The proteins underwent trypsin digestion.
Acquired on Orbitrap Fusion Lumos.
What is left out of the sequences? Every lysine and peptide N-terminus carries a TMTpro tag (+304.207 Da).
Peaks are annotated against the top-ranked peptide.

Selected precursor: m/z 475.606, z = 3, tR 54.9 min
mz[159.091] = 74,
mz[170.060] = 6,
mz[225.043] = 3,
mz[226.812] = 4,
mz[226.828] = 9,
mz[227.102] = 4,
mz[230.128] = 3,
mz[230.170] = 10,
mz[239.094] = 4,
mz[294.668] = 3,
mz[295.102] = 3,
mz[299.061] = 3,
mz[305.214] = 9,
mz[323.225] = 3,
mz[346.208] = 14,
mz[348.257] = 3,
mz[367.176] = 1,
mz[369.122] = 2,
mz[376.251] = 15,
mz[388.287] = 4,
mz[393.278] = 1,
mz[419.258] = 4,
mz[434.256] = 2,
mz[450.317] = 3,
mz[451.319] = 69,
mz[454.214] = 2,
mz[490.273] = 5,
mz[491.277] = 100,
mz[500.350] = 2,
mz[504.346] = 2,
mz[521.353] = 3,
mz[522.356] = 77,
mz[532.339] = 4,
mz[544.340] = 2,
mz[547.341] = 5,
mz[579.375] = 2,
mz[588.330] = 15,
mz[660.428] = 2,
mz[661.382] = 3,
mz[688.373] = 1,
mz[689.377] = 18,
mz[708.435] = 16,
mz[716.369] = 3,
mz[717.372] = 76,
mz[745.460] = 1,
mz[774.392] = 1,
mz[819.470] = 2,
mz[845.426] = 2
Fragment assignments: 451.319 [y1], 522.356 [y2], 708.435 [y3], 376.251 [b1], 491.277 [b2], 588.330 [b3], 717.372 [b4], 504.346 [y2-H2O], 346.208 [y3-NH3^2+], 819.470 [y4-H2O], 348.257 [a1], 689.377 [a4], 227.102 [int PE], 159.091 [imm. W], 305.214 [whole tag]
What it could be:
1. ADPEWAK [very high, 99%]
Mods: only the fixed ones
Molecular formula: C53[13C]14H103N11[15N]4O18
Matched intensity: 83%
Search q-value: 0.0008